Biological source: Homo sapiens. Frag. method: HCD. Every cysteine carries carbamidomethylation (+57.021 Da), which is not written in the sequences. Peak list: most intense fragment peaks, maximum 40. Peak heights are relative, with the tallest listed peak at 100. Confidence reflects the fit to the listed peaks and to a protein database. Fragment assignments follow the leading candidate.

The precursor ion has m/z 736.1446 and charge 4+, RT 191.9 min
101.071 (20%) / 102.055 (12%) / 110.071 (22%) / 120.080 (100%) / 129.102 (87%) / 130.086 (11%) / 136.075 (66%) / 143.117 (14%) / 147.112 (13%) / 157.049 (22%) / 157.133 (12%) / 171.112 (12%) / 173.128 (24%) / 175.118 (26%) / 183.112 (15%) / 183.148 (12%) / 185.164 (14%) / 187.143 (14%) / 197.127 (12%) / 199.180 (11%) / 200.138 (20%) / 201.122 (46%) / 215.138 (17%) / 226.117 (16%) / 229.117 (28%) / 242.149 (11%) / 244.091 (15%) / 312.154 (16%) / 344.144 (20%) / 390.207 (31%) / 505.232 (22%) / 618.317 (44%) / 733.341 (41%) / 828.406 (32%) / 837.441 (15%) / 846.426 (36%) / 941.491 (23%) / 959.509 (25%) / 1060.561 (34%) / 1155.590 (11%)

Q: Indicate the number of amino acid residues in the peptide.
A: Length: 26 residues.

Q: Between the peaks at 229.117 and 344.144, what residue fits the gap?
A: Here the gap is 115.027, a match for aspartate (D) with its residue mass of 115.027.

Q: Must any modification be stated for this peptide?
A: None.

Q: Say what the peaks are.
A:
  101.071 immonium Q
  175.118 y1
  187.143 int LT-CO
  197.127 int LT-H2O
  201.122 a2
  215.138 int LT
  229.117 b2
  242.149 int QI
  244.091 int DQ
  344.144 b3
  390.207 y3
  505.232 y4
  618.317 y5
  733.341 y6
  828.406 b7
  837.441 y15 2+
  846.426 y7
  941.491 b8
  959.509 y8
  1060.561 y9
  1155.590 b10

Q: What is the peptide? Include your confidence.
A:
#1 IDDLKDQIVDLTVGNNKTLLDIDNTR, 99%

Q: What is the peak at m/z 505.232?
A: m/z 505.232 is identified as y4, representing the last 4 residues (DNTR), charge 1+.

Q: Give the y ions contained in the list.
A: y1, y3, y4, y5, y6, y7, y8, y9 and y15.

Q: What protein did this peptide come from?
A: Keratin, type I cytoskeletal 9 (KRT9, P35527), residues 208 to 233.

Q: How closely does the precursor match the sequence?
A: Against the calculated m/z of 736.1424, the error is +3.0 ppm.